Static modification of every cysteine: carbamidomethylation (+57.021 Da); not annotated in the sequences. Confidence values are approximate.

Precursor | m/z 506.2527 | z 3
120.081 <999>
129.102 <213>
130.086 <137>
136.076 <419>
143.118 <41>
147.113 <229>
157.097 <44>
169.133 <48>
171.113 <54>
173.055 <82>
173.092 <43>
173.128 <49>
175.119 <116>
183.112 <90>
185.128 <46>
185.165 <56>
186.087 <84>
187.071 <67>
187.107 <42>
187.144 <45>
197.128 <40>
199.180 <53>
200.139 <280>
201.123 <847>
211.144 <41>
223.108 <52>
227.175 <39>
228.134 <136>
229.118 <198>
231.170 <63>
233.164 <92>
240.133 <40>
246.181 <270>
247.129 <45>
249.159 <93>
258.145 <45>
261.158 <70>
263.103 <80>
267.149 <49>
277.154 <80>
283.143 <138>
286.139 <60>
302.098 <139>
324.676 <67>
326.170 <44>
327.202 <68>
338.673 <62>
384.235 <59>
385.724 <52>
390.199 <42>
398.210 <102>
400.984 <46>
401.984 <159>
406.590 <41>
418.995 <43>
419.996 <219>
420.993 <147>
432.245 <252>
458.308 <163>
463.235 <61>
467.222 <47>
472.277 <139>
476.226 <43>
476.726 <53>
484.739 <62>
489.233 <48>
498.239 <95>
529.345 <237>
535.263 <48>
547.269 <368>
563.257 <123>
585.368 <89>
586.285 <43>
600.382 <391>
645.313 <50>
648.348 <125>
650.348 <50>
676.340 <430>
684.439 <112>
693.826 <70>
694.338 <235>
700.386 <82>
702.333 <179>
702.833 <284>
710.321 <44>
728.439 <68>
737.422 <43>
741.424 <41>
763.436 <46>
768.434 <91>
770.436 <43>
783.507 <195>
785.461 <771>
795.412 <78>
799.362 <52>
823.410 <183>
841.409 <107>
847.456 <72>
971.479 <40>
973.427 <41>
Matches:
  LNRYEFFDGEVK (0.99)
PTMs: none
Chemical formula: C70H101N17O21
Mass error: +0.3 ppm
Order taken from the database: Y4-E5, G9-E10
Fragment assignments:
120.08,F immonium
129.10,y1-H2O
130.09,y1-NH3
136.08,Y immonium
147.11,y1
200.14,a2
228.13,b2
246.18,y2
286.14,internal GEV
302.10,internal DGE
338.67,b5^2
384.24,b3
432.25,y4
476.73,y8-H2O^2
547.27,y5
563.26,b9-NH3^2
645.31,y10^2
648.35,a5
676.34,b5
693.83,y11-NH3^2
694.34,y6
702.33,y11^2
702.83,y11^2+i
795.41,a6
823.41,b6
841.41,y7

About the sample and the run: Sample details: organism: human gut microbiota; material: fecal microbes (stool). Proteins were subjected to digestion with trypsin. Spectra were acquired by HCD fragmentation; the instrument was Orbitrap Fusion.